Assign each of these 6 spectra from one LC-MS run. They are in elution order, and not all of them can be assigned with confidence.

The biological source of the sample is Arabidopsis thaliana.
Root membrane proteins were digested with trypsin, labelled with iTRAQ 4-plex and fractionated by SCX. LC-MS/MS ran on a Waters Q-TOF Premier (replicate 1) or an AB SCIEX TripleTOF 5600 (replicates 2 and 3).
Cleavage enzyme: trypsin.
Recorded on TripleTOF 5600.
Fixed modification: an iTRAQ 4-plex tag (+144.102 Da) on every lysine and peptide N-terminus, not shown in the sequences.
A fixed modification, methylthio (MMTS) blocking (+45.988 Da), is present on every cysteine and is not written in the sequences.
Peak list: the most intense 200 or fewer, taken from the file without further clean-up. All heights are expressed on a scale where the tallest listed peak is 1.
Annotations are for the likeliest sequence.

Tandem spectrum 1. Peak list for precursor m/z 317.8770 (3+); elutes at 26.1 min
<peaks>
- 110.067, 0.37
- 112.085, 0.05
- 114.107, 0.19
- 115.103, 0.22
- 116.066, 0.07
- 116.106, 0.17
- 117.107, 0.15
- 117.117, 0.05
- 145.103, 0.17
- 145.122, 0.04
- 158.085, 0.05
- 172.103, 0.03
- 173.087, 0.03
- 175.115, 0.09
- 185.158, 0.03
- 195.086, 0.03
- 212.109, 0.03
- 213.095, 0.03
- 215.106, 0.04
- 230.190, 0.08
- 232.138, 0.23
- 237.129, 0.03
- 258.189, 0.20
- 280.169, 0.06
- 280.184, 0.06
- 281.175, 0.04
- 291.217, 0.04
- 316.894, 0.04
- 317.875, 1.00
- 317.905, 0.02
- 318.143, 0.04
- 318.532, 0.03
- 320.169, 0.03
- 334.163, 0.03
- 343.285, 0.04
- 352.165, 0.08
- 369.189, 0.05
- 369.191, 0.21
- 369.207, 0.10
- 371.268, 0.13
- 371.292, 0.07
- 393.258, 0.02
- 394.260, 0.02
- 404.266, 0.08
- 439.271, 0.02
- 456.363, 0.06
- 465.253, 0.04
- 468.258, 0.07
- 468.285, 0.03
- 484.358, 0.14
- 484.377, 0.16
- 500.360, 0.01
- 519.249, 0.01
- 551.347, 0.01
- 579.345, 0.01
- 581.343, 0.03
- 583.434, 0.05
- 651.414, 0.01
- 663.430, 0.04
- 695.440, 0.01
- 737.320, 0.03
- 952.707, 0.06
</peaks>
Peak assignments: 317.875 = parent^3+, 232.138 = y(2), 115.103 = reporter, 369.191 = y(3), 258.189 = b(1), 114.107 = reporter, 116.106 = reporter, 117.107 = reporter, 484.358 = b(3), 371.268 = b(2), 175.115 = y(1), 352.165 = y(3)-NH3, 468.258 = y(4), 456.363 = a(3), 117.117 = reporter, 583.434 = b(4), 112.085 = Imm-R-NH3, 343.285 = a(2), 581.343 = y(5)
What it could be:
* LILVHGR [weak]
* LLLVHGR [weak]
Mass alone cannot separate the I and L versions.

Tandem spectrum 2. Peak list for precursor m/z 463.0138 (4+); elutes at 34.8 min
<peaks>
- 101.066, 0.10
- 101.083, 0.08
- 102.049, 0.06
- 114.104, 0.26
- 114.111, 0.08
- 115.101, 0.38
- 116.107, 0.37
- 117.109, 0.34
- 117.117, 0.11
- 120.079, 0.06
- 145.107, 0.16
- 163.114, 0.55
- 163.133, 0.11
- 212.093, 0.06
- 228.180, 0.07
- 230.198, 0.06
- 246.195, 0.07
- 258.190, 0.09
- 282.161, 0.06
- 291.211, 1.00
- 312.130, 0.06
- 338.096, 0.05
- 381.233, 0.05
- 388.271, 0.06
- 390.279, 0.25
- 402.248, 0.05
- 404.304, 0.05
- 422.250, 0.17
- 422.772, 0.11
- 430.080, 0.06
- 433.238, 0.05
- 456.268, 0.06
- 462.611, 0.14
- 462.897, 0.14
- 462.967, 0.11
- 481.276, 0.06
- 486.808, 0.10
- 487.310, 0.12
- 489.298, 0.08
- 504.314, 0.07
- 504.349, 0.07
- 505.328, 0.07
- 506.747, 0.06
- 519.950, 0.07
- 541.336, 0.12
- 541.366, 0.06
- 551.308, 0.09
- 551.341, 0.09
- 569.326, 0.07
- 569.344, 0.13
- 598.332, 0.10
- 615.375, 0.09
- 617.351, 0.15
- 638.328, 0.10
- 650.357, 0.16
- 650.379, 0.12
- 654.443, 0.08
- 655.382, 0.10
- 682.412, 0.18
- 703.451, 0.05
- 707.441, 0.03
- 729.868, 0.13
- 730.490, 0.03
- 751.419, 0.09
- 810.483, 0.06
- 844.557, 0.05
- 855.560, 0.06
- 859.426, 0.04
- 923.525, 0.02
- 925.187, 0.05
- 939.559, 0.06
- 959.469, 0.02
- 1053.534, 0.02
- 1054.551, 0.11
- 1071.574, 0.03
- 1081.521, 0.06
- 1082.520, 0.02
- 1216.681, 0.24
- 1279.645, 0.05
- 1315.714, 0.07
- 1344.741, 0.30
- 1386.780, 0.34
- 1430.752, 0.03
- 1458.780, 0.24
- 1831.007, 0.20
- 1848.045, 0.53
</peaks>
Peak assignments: -
What it could be: no peptide assigned

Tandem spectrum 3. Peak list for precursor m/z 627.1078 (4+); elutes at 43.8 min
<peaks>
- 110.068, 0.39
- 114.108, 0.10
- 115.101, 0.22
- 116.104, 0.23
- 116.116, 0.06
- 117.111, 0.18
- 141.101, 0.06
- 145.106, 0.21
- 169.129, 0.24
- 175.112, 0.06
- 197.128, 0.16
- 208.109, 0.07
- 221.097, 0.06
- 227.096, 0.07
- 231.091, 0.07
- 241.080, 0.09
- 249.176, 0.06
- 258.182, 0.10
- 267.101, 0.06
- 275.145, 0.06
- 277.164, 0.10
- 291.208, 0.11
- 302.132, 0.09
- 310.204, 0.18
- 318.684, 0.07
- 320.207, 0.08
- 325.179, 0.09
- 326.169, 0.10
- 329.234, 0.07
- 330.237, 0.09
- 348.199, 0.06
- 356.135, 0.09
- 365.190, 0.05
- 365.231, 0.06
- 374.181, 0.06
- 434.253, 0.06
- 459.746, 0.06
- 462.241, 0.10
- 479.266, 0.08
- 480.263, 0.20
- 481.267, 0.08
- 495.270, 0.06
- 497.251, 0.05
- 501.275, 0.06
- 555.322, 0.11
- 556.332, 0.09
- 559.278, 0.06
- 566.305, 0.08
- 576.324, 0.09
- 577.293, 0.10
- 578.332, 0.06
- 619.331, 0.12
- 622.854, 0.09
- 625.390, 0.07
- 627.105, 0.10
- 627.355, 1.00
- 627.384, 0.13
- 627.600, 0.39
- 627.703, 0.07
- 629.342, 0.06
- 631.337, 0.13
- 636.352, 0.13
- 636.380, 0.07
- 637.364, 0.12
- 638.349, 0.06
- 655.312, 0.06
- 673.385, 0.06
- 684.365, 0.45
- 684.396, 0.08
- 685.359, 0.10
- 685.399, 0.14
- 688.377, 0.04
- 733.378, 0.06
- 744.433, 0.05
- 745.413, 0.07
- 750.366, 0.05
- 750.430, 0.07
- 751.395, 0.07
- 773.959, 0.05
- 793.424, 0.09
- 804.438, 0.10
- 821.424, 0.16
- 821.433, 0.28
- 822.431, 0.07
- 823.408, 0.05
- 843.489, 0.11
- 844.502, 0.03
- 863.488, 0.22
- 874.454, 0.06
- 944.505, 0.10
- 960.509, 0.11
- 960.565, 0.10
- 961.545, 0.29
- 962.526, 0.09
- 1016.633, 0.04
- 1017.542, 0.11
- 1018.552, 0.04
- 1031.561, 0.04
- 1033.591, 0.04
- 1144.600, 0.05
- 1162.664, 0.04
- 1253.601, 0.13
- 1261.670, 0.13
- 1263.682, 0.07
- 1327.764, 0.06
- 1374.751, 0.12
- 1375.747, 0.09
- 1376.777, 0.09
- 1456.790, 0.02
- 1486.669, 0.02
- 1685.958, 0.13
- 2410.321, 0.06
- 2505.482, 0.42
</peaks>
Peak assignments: -
What it could be: none found

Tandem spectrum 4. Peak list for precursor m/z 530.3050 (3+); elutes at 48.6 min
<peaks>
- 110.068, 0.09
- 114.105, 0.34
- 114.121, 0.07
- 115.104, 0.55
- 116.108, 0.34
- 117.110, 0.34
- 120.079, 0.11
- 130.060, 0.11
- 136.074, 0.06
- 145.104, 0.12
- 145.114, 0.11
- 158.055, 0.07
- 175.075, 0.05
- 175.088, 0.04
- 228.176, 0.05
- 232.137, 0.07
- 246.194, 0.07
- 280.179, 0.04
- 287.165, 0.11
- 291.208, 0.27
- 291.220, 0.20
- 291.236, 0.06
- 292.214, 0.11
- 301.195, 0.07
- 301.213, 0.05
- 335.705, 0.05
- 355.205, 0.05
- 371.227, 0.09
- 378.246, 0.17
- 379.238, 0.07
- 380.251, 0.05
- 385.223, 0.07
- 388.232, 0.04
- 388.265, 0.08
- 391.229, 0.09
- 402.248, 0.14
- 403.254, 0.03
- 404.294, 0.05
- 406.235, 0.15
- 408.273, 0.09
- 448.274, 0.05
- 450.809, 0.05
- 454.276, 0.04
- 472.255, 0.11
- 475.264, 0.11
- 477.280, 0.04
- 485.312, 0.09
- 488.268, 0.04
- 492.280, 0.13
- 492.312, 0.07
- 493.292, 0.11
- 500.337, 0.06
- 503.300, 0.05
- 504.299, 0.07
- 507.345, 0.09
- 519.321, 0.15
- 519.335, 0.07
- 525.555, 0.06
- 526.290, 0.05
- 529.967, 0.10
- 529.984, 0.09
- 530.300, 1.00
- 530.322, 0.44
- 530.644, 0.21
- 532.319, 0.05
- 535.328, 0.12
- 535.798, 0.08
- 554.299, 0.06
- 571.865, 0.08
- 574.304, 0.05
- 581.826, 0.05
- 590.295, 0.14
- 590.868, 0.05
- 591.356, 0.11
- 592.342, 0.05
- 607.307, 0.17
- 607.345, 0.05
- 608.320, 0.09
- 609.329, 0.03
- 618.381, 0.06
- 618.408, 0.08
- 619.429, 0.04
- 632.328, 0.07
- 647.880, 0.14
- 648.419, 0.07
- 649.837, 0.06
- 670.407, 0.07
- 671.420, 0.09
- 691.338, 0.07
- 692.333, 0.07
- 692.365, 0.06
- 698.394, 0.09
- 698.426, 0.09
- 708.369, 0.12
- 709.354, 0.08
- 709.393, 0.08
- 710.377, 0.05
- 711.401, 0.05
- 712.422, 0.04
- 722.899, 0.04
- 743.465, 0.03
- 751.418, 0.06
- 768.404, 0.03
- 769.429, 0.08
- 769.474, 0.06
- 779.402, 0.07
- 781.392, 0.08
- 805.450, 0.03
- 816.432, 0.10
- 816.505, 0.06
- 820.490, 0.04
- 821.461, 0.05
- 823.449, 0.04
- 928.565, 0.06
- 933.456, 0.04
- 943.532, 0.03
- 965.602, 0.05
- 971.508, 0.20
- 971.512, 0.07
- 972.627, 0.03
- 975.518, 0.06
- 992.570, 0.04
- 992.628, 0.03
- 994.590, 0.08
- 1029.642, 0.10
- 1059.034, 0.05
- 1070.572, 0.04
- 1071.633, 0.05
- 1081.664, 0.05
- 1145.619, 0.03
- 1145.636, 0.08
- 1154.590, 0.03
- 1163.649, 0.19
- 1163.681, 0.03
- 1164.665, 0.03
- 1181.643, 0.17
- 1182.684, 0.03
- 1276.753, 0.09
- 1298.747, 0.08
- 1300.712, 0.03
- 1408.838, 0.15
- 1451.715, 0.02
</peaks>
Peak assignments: -
What it could be: not identified

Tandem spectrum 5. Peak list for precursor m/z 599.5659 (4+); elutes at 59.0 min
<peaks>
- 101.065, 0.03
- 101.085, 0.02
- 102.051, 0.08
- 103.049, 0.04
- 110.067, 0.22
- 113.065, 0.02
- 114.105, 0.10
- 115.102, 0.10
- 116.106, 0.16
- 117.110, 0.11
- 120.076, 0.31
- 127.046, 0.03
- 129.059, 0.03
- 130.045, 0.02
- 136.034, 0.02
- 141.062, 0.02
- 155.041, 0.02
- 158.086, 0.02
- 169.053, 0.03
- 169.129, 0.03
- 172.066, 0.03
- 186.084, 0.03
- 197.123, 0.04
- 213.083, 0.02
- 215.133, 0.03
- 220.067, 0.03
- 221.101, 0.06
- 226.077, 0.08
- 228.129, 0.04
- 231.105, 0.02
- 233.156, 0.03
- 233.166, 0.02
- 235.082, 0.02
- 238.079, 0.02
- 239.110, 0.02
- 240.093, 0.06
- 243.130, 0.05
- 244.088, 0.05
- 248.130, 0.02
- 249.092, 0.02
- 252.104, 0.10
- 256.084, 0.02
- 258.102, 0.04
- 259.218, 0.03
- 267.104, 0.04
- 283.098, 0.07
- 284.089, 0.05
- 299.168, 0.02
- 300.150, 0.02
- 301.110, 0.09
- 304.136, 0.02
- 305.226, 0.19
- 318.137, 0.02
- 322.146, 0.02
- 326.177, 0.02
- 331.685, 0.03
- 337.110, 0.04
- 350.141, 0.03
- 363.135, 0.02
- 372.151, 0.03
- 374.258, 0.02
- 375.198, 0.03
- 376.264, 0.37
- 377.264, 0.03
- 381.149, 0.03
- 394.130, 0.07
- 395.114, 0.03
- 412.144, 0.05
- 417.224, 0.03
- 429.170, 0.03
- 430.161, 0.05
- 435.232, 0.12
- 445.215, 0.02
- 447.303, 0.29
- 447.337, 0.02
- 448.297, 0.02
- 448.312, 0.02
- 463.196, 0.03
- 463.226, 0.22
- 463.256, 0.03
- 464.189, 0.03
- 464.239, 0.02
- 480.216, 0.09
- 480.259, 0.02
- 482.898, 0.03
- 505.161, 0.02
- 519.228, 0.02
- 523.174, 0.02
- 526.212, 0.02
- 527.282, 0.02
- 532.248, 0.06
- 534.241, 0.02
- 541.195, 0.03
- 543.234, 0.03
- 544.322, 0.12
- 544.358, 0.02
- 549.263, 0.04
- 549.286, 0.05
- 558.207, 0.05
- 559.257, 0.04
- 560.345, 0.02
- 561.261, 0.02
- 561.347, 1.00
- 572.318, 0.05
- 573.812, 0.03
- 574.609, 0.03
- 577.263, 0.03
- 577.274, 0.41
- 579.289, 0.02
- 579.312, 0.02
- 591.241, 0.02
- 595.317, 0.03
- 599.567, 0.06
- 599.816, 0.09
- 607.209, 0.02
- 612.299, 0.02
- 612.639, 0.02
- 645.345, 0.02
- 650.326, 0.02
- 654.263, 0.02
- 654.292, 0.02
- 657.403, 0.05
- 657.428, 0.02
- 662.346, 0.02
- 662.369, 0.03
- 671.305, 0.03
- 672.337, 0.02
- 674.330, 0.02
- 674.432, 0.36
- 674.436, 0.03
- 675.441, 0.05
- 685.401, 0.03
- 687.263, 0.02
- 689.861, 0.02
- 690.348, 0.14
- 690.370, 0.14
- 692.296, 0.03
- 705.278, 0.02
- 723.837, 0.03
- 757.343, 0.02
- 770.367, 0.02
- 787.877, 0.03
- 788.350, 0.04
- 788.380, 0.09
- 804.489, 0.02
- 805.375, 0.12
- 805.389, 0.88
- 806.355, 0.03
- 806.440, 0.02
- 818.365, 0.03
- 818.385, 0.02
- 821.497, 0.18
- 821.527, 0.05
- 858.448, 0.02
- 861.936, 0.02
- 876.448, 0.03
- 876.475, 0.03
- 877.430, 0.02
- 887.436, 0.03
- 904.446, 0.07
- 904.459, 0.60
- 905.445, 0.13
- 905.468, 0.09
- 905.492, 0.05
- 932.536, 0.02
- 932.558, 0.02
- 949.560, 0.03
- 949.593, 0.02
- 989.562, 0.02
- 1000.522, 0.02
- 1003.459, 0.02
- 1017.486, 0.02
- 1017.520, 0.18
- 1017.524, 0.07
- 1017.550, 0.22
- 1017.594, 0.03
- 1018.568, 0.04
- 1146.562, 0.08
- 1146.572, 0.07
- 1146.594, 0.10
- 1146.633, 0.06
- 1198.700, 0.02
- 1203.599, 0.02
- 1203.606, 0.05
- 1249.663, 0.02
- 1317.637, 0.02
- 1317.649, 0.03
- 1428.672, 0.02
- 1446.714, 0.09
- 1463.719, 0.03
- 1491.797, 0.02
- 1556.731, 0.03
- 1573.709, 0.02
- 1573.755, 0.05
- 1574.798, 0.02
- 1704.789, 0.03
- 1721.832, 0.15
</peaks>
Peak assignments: -
What it could be: no confident match

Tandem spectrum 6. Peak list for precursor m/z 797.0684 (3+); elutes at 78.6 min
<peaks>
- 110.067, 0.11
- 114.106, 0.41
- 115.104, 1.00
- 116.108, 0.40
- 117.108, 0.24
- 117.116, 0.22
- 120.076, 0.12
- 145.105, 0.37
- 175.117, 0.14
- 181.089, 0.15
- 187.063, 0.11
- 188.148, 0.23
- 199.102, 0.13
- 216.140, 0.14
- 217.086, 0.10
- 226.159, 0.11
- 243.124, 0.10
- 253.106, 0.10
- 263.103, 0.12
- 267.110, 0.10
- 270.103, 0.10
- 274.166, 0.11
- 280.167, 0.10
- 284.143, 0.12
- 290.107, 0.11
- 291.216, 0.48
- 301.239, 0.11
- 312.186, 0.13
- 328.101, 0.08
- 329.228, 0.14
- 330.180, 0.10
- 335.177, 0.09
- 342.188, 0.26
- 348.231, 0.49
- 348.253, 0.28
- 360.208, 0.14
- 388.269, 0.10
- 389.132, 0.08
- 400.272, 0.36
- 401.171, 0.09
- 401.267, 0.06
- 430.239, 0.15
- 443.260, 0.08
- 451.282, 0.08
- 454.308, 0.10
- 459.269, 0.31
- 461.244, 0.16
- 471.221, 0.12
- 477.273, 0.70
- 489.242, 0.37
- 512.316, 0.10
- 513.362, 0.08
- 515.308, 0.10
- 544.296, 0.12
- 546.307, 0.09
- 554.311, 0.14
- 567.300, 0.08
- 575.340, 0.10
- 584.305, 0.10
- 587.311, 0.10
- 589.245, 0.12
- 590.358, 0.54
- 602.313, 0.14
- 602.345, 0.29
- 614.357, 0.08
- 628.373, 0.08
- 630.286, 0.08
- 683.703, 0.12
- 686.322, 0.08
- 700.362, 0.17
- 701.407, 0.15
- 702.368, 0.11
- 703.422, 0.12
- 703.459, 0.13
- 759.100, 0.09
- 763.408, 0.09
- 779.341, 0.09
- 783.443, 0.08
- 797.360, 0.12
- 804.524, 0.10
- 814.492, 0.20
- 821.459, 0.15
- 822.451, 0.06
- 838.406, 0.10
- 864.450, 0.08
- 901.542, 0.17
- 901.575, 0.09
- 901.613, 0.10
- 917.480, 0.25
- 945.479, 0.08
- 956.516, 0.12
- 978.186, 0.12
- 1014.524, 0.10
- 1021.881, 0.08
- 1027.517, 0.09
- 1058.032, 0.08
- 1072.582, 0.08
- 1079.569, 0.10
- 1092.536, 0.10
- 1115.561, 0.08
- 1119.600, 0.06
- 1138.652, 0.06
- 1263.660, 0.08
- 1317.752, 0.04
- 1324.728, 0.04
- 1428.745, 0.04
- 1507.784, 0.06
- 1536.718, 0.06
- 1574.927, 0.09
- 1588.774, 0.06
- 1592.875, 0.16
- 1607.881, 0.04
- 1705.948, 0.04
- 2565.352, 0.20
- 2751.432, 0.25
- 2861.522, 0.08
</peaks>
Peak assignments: -
What it could be: none found